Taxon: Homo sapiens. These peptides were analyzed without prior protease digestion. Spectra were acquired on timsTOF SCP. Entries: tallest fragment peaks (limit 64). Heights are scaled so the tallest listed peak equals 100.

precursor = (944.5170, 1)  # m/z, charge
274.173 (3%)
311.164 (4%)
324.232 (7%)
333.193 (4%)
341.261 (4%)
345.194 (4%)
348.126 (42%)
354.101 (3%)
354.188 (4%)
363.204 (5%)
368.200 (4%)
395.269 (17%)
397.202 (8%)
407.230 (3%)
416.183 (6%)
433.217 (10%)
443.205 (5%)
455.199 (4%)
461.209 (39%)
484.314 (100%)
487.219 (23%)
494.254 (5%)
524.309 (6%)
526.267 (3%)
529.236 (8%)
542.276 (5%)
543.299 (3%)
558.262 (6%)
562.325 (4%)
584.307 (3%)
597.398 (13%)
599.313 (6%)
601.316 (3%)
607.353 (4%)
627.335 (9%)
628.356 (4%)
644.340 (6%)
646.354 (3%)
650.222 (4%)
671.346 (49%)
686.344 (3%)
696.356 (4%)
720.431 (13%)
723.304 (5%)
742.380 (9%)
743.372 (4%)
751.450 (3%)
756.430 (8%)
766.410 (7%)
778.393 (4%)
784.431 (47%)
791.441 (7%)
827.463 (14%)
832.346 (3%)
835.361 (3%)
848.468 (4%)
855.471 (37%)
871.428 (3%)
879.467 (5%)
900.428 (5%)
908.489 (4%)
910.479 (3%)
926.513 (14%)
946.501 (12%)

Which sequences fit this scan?
M[+15.9949]EALPLLAA
P(correct): 98%

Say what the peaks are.
274.173,y3
324.232,int(LPL)
348.126,b3
395.269,int(ALPL)
433.217,a4
443.205,b4-H2O
461.209,b4
484.314,y5
558.262,b5
597.398,y6
607.353,b6-CH4SO
671.346,b6
720.431,b7-CH4SO
756.430,a7
766.410,b7-H2O
784.431,b7
827.463,a8
855.471,b8
926.513,precursor-H2O

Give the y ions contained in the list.
y3, y5 and y6.

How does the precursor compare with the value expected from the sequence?
+5.2 ppm, based on a calculated m/z of 944.5121.

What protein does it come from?
Peroxiredoxin-4 (PRDX4, Q13162), residues 1 to 9.

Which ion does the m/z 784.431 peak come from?
The signal at m/z 784.431 is annotated b7: the first 7 residues (MEALPLL), charge 1+.